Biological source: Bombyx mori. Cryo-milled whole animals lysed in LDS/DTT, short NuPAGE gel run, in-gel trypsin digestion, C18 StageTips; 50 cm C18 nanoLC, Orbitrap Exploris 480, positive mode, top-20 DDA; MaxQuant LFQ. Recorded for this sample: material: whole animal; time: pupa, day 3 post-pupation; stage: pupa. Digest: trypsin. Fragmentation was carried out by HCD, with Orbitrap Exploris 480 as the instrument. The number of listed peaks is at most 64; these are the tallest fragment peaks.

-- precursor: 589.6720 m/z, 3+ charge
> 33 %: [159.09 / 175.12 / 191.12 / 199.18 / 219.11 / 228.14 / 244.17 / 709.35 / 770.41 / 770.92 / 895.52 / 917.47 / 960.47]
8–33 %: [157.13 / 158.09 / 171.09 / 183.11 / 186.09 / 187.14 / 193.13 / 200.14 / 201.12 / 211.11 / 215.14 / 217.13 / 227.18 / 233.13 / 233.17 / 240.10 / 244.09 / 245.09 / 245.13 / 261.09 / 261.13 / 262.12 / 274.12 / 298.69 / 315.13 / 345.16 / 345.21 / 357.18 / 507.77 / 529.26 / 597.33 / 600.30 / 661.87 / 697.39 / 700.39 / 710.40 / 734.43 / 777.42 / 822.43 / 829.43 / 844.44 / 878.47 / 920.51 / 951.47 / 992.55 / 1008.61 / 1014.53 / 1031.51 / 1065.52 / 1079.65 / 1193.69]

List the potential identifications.
LIFAENAIK(+57.02)LMYKR
How sure: fairly high, 85%

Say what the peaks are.
* 199.18 = a2
* 175.12 = y1
* 895.52 = y6
* 770.92 = y12 2+
* 710.40 = y5
* 697.39 = y11 2+
* 1008.61 = y7
* 227.18 = b2
* 158.09 = y1-NH3
* 661.87 = y10 2+
* 1193.69 = y9
* 1079.65 = y8
* 315.13 = int(AEN)

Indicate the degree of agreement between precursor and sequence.
The error is +1.6 ppm, given a calculated m/z of 589.6710.